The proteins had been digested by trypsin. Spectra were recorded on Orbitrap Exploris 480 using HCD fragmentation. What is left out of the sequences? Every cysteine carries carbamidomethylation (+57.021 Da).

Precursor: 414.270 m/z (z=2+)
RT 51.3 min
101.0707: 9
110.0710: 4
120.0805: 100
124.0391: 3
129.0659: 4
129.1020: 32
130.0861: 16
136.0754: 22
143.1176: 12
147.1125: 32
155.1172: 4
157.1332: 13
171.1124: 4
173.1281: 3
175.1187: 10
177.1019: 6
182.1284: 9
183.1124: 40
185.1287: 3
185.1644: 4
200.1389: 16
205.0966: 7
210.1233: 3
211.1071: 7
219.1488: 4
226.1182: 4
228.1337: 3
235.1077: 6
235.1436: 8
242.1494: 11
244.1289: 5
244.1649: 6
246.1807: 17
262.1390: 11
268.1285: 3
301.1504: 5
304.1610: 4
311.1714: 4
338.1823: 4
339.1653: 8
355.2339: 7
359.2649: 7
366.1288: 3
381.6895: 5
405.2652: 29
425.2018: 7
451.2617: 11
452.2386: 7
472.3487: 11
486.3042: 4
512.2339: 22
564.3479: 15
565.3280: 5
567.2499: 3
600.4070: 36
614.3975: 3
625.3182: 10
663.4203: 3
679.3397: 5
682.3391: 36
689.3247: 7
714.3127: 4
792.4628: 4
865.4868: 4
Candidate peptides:
- QVGALIVK: moderate, 75%
- QVGALLVK: very weak, 25%
Leucine and isoleucine cannot be told apart here.
Precursor neutral mass: 826.525 Da
Interpreted peaks, taking the likeliest candidate: 101.0707 a1; 129.1020 y1-H2O; 130.0861 y1-NH3; 147.1125 y1; 200.1389 a2; 210.1233 b2-H2O; 211.1071 b2-NH3; 228.1337 b2; 242.1494 internal-GAL; 246.1807 y2; 268.1285 b3-NH3; 338.1823 b4-H2O; 339.1653 b4-NH3; 355.2339 internal-GALI; 359.2649 y3; 405.2652 parent-H2O²⁺; 451.2617 b5-H2O; 472.3487 y4; 564.3479 b6-H2O; 565.3280 b6-NH3; 600.4070 y6; 663.4203 b7-H2O